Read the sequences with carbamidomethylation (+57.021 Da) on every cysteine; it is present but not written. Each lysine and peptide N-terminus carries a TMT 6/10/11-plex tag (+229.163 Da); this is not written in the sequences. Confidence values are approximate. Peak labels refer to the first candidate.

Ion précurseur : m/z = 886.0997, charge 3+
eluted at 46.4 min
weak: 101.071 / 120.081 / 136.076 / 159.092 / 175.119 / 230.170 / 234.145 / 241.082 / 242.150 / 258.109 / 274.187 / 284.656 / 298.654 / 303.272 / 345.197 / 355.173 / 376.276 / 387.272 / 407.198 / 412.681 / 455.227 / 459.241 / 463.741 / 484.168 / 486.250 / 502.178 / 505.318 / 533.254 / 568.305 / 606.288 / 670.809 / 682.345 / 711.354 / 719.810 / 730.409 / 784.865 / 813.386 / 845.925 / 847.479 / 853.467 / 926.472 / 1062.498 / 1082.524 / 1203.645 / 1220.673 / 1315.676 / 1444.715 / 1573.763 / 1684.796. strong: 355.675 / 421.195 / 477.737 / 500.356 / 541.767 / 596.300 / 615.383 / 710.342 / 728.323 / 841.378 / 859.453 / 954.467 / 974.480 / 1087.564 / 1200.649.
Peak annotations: y(1) = 175.12 | y(2) = 274.19 | y(3) = 387.27 | y(4) = 500.36 | y(5) = 615.38 | y(6) = 730.41 | y(7) = 859.45 | y(8) = 974.48 | y(9) = 1087.56 | y(10) = 1200.65 | y(11) = 1315.68 | y(12) = 1444.72 | y(13) = 1573.76 | b(1) = 345.20 | b(2) = 459.24 | b(3) = 596.30 | b(3)²⁺ = 298.65 | b(4) = 710.34 | b(4)²⁺ = 355.68 | b(5) = 841.38 | b(5)²⁺ = 421.20 | b(6) = 954.47 | b(6)²⁺ = 477.74 | b(7) = 1082.52 | b(7)²⁺ = 541.77 | b(8)²⁺ = 606.29 | b(9)²⁺ = 670.81 | b(10)²⁺ = 728.32 | b(11)²⁺ = 784.87 | y(14)-NH3 = 1684.80 | b(5)-NH3²⁺ = 412.68 | b(7)-NH3²⁺ = 533.25 | b(10)-NH3²⁺ = 719.81 | a(3) = 568.31 | a(4) = 682.35 | a(5) = 813.39 | a(6) = 926.47 | internal LQ = 242.15 | internal QE = 258.11 | internal QEED = 502.18 | imm Q = 101.07 | intact tag = 230.17
Candidate sequences: {"N(deam)NHNMLQEEDLIDEDDILVR with an M+1 precursor": "90%"}
Calculated monoisotopic mass: 2654.2697 Da
Share of listed intensity explained: 86%
Bonds covered: 19 of 19
Protein: Complement C4-B (C4b, P01029)
Species: Mus musculus
Neutral mass: 2655.277 Da (M+1 peak)
Residues whose order the peaks leave open: none

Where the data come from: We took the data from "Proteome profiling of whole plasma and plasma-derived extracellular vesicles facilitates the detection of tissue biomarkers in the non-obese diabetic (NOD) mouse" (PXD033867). Sample: Mus musculus. Plasma from pre-diabetic NOD mice (a type 1 diabetes model) was profiled as whole depleted plasma and as plasma-derived extracellular vesicle fractions. The aim was to test whether parallel analysis increases proteome depth and helps find tissue-enriched proteins. Experimental condition: strain: NOD; fraction: HiRIEF fraction 02. Proteins were digested with trypsin. Fragmentation: HCD; instrument: Q Exactive HF.